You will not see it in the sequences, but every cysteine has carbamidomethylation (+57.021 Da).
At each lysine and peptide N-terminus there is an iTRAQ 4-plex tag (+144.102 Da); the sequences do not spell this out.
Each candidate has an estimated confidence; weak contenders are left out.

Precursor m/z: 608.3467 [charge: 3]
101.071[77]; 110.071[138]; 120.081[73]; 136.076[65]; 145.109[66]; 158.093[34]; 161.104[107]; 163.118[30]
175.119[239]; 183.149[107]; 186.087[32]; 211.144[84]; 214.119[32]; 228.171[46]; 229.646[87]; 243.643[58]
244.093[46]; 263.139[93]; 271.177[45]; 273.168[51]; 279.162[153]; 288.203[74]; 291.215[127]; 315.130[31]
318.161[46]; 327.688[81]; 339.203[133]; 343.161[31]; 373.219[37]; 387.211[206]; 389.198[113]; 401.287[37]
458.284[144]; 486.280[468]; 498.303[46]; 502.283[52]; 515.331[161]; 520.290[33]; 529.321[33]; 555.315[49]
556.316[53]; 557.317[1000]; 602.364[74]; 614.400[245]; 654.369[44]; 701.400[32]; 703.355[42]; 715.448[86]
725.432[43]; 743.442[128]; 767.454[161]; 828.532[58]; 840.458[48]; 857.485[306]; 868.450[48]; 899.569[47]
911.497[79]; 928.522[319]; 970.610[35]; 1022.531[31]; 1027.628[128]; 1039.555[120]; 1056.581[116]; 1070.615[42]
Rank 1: QNVAPLQANEVNILR, probability 99%
Formula: C76[13C]3H135N24[15N]O24
Monoisotopic mass: 1822.0183 Da
Explained intensity: 70%
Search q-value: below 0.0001
From protein: Dynein axonemal heavy chain 17 (Dnah17, Q69Z23)
Order not shown by the fragments: none
Annotation:
* 175.119 = y1
* 288.203 = y2
* 401.287 = y3
* 515.331 = y4
* 614.400 = y5
* 743.442 = y6
* 857.485 = y7
* 928.522 = y8
* 1056.581 = y9
* 273.168 = b1
* 387.211 = b2
* 486.280 = b3
* 557.317 = b4
* 654.369 = b5
* 767.454 = b6
* 158.093 = y1-NH3
* 271.177 = y2-NH3
* 498.303 = y4-NH3
* 725.432 = y6-H2O
* 840.458 = y7-NH3
* 911.497 = y8-NH3
* 1039.555 = y9-NH3
* 458.284 = a3
* 529.321 = a4
* 183.149 = int PL-CO
* 186.087 = int AN
* 211.144 = int PL
* 214.119 = int NV
* 244.093 = int NE
* 315.130 = int ANE
* 339.203 = int PLQ
* 343.161 = int NEV
* 101.071 = imm. Q
* 145.109 = whole tag

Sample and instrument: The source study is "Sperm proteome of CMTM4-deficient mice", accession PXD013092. In terms of species, the sample is from Mus musculus. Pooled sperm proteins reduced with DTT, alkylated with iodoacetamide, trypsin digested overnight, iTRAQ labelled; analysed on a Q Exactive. Digested with trypsin. Mass spectrometer: Q Exactive.